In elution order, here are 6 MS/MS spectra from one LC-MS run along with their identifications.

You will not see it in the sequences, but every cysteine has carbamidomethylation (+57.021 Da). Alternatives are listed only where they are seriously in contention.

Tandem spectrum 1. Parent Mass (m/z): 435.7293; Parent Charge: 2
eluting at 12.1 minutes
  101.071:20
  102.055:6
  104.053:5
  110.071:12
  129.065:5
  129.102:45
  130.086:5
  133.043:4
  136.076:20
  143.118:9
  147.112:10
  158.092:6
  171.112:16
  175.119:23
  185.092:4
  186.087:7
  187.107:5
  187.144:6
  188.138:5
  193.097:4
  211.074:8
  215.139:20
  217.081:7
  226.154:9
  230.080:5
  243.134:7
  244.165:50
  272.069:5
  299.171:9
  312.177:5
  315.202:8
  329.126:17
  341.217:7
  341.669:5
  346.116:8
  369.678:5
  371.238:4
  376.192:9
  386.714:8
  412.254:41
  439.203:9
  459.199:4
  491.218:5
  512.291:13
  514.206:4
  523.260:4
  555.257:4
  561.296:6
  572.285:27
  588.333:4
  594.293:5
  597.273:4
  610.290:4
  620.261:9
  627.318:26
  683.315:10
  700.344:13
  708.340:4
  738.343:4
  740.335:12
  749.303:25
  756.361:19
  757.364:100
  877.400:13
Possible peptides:
- LGQCPAPK | 0.99
Formula: C37H63N11O11S; Error: +1.3 ppm; Order not fixed by the main ion series: none
Fragment matches: 757.364 y7+; 244.165 y2+; 129.102 y1-H2O+; 412.254 y4+; 572.285 y5+; 101.071 Imm-Q; 329.126 internal-CPA; 171.112 b2+; 700.344 y6+; 740.335 y7-NH3+; 683.315 y6-NH3+; 147.112 y1+; 226.154 y2-H2O+; 143.118 a2+; 299.171 b3+; 346.116 internal-GQC; 315.202 y3+; 186.087 internal-GQ; 158.092 internal-GQ-CO; 130.086 y1-NH3+; 459.199 b4+; 555.257 y5-NH3+; 133.043 Imm-C(cam)

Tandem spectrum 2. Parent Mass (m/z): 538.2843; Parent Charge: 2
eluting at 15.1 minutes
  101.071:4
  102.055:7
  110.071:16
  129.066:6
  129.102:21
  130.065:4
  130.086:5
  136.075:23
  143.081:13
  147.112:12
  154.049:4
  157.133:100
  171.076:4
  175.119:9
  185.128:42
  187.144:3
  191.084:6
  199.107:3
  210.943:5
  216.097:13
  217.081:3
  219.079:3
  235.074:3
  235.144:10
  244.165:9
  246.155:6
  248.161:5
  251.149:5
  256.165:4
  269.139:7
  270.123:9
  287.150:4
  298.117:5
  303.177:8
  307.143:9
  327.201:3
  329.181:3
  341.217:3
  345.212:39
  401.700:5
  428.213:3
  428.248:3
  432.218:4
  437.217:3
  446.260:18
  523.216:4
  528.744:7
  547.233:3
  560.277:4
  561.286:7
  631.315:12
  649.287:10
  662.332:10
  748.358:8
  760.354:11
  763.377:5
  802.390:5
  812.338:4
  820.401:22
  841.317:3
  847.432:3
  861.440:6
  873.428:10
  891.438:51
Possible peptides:
- AIAGTTDTPTK | 0.99
Formula: C45H78N12O18; Error: -1.5 ppm; Order not fixed by the main ion series: A1-I2
Fragment matches: 157.133 a2+; 891.438 y9+; 185.128 b2+; 345.212 y3+; 820.401 y8+; 129.102 y1-H2O+; 446.260 y4+; 147.112 y1+; 662.332 y6+; 873.428 y9-H2O+; 561.286 y5+; 129.066 internal-AG; 248.161 y2+; 401.700 y8-H2O++; 802.390 y8-H2O+; 763.377 y7+; 130.086 y1-NH3+; 256.165 b3+; 101.071 internal-AG-CO; 327.201 y3-H2O+; 199.107 internal-TP; 428.248 y4-H2O+; 217.081 internal-TD; 437.217 y9-H2O++

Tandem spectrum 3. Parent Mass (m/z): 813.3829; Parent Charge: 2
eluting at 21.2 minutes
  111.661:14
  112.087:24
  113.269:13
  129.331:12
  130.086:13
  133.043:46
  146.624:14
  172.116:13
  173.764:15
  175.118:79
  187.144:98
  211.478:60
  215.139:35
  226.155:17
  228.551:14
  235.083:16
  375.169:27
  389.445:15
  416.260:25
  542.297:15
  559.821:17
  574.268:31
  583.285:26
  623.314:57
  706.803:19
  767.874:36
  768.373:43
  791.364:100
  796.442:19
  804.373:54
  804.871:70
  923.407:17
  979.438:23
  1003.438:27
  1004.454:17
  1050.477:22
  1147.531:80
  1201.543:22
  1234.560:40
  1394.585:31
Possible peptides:
- TICSPAGCRPTYSR | 0.90
Formula: C66H108N22O22S2; Error: +3.8 ppm; Order not fixed by the main ion series: T1-I2, S4-R9, P10-T11, Y12-S13
Fragment matches: 187.144 a2+; 1147.531 y10-NH3+; 175.118 y1+; 804.871 prec-NH3++; 623.314 y5+; 804.373 prec-H2O++; 133.043 Imm-C(cam); 1234.560 y11-NH3+; 215.139 b2+; 1394.585 y12-NH3+; 574.268 y10-NH3++; 375.169 b3+; 1003.438 b9+; 112.087 Imm-R-NH3; 979.438 y8-NH3+; 1201.543 b11+; 1050.477 y9-NH3+

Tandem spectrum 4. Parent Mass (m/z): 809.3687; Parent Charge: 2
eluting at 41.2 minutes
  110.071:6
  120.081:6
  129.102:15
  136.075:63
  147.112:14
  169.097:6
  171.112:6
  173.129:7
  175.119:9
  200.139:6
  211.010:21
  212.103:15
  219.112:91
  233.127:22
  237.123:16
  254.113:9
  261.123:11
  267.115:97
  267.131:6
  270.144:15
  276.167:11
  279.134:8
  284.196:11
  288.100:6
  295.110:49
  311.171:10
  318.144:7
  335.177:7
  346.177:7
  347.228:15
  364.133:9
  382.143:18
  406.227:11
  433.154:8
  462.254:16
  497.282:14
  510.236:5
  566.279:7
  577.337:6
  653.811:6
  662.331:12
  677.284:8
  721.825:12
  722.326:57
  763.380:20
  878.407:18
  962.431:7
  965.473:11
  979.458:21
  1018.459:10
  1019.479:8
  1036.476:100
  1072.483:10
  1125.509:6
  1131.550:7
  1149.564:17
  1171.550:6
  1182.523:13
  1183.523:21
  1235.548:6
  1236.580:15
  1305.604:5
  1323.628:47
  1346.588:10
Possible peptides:
- YMSSLGTDTAEDSIK | 0.99
Formula: C67H108N16O28S; Error: -0.7 ppm; Order not fixed by the main ion series: Y1-M2, A10-E11, S13-I14
Fragment matches: 1036.476 y10+; 267.115 a2+; 136.075 Imm-Y; 722.326 b7-H2O+; 295.110 b2+; 1323.628 y13+; 979.458 y9+; 763.380 y7+; 878.407 y8+; 382.143 b3+; 1149.564 y11+; 462.254 y4+; 129.102 y1-H2O+; 347.228 y3+; 1236.580 y12+; 147.112 y1+; 662.331 y6+; 1018.459 y10-H2O+; 364.133 b3-H2O+; 566.279 y11-H2O++; 1131.550 y11-H2O+; 962.431 y9-NH3+; 653.811 y13-NH3++; 171.112 internal-LG; 510.236 y10-NH3++; 1305.604 y13-H2O+

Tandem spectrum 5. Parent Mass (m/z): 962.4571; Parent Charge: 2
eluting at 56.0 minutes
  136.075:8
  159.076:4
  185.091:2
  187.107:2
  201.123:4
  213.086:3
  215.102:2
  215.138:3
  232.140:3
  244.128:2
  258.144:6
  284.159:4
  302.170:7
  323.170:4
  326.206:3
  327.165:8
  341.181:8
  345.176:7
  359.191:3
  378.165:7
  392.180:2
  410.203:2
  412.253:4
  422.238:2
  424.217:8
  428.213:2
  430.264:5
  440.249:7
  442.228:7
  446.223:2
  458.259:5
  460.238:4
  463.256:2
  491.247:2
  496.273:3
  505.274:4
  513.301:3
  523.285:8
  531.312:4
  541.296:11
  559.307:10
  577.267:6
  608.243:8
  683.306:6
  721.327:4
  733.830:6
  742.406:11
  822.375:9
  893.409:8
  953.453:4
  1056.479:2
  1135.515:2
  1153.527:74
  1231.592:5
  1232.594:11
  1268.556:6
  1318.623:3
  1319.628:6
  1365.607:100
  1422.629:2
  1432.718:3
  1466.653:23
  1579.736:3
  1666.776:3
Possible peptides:
- TGVSLTPDPYATISCEGR | 0.99
Formula: C81H130N22O30S; Error: -2.5 ppm; Order not fixed by the main ion series: T1-G2, S14-E16, G17-R18
Fragment matches: 1365.607 y12+; 1153.527 y10+; 1466.653 y13+; 541.296 b6-H2O+; 559.307 b6+; 822.375 y7+; 608.243 y5+; 136.075 Imm-Y; 893.409 y8+; 327.165 b4-H2O+; 440.249 b5-H2O+; 345.176 b4+; 302.170 internal-SLT; 1268.556 y11+; 258.144 b3+; 733.830 y13++; 683.306 y12++; 577.267 y10++; 458.259 b5+; 430.264 a5+; 531.312 a6+; 721.327 y6+; 953.453 prec-H2O++; 284.159 internal-SLT-H2O; 201.123 internal-SL; 159.076 b2+; 1579.736 y14+; 232.140 y2+; 1666.776 y15+; 215.138 internal-LT; 213.086 internal-PD; 244.128 internal-GVS; 1135.515 y10-H2O+; 1056.479 y9+; 185.091 internal-PD-CO; 187.107 internal-VS

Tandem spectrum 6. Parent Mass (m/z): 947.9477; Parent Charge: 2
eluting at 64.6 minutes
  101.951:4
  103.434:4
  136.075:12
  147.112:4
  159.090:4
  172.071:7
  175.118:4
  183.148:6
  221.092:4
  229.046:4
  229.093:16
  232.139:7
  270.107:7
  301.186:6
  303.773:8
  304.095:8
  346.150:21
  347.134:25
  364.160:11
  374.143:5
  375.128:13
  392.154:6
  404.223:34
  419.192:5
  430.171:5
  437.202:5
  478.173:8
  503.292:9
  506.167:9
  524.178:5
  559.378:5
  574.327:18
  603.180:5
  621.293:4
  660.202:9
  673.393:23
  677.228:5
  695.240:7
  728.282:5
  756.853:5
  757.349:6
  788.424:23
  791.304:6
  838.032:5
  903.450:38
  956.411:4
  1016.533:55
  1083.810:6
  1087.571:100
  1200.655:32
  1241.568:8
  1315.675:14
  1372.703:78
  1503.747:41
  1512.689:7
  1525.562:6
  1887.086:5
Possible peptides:
- GNGYMGDIALDDVAVTAGR | 0.99
Formula: C79H127N23O29S; Error: -4.3 ppm; Order not fixed by the main ion series: G1-N2, T16-A17
Fragment matches: 1087.571 y11+; 1372.703 y14+; 1016.533 y10+; 1503.747 y15+; 903.450 y9+; 404.223 y4+; 1200.655 y12+; 788.424 y8+; 673.393 y7+; 574.327 y6+; 229.093 b3+; 1315.675 y13+; 375.128 b4-NH3+; 136.075 Imm-Y; 364.160 a4+; 503.292 y5+; 506.167 b5-NH3+; 304.095 internal-MGD; 232.139 y2+; 172.071 b2+; 695.240 b7+; 791.304 b8-NH3+; 392.154 b4+; 374.143 b4-H2O+; 677.228 b7-H2O+; 175.118 y1+; 221.092 internal-GY

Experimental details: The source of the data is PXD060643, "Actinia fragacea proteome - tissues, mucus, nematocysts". In terms of species, the sample is from Actinia fragacea. Sample details: material: nematocysts; extract: SDT buffer protein extract, trypsin digest. The protease used was trypsin. Acquisition was done on Q Exactive HF.